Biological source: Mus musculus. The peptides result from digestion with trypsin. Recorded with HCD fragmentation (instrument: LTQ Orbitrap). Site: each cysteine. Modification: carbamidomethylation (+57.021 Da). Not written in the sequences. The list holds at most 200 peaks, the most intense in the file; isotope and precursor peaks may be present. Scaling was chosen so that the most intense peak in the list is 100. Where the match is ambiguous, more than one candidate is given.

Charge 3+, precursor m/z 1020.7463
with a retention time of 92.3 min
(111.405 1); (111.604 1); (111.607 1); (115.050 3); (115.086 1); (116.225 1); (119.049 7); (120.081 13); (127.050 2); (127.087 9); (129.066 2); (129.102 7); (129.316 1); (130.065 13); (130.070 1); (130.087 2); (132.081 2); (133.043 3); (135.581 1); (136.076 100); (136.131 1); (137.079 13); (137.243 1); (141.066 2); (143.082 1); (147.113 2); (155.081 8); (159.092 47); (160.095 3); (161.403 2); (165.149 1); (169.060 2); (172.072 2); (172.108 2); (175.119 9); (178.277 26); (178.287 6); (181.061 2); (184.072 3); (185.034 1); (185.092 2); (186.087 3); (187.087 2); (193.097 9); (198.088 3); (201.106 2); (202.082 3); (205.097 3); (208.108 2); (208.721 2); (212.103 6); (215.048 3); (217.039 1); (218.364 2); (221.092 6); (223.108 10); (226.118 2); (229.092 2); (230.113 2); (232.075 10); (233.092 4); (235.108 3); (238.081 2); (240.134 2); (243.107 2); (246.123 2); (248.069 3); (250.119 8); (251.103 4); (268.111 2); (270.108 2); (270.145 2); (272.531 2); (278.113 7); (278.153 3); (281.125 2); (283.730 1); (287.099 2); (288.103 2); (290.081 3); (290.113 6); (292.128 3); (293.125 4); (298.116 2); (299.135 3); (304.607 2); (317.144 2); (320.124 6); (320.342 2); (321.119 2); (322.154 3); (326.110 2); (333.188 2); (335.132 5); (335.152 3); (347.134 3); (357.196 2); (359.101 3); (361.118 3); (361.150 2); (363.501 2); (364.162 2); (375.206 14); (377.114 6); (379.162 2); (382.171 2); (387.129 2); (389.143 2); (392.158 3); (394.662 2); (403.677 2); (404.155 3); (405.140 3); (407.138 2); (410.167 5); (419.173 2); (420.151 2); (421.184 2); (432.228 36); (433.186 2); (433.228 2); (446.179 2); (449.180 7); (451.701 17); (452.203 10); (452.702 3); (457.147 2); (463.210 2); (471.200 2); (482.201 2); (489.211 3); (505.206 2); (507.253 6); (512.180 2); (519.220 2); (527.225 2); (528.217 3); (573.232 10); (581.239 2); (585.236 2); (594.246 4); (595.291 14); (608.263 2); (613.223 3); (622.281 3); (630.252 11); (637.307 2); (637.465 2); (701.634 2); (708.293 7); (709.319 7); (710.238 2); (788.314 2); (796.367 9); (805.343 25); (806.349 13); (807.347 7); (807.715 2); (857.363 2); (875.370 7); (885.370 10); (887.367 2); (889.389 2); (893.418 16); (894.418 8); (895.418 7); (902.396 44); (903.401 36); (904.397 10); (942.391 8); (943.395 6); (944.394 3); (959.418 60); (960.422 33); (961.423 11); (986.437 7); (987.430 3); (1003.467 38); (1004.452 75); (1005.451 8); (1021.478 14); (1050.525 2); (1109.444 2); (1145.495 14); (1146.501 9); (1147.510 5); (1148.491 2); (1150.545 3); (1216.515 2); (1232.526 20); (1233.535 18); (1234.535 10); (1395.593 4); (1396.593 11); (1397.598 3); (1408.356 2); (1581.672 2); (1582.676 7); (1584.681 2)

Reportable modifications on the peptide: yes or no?
No, there is none to report.

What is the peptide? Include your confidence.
{"ACESCYTTQSYQWYSWGPPNMQCR": 0.99}

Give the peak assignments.
136.076 immonium Y, 959.418 y(8), 159.092 immonium W, 902.396 y(7), 903.401 y(7) M+1, 960.422 y(8) M+1, 805.343 y(6), 1232.526 y(10), 1233.535 y(10) M+1, 451.701 y(7)(2+), 1145.495 y(9), 806.349 y(6) M+1, 137.079 immonium Y M+1, 961.423 y(8) M+2, 452.203 y(7)(2+) M+1, 904.397 y(7) M+2, 885.370 y(7)-NH3, 232.075 b(2), 1234.535 y(10) M+2, 223.108 internal SY-CO, 1146.501 y(9) M+1, 175.119 y(1), 127.087 internal GP-CO, 155.081 internal GP, 942.391 y(8)-NH3, 708.293 y(5), 807.347 y(6) M+2, 377.114 internal CES, 212.103 internal PN, 943.395 y(8)-NH3 M+1, 1147.510 y(9) M+2, 594.246 y(4), 251.103 internal SY, 1395.593 y(11), 233.092 internal SY-H2O, 299.135 internal TQS-H2O, 944.394 y(8)-NH3 M+2, 133.043 immonium C(cam), 160.095 immonium W M+1, 452.702 y(7)(2+) M+2, 359.101 internal CES-H2O, 248.069 internal SC, 361.118 b(3), 292.128 internal YQ, 335.152 y(2), 290.081 internal CE, 394.662 y(6)-NH3(2+), 379.162 internal QSY, 1581.672 y(12), 230.113 internal TQ, 361.150 internal QSY-H2O, 512.180 internal SCYT, 788.314 y(6)-NH3, 463.210 y(3), 471.200 internal PNMQ, 317.144 internal TQS, 446.179 y(3)-NH3

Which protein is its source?
Metastasis-associated protein MTA1 (Mta1, Q8K4B0), residues 392 to 415.

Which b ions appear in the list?
b2 and b3.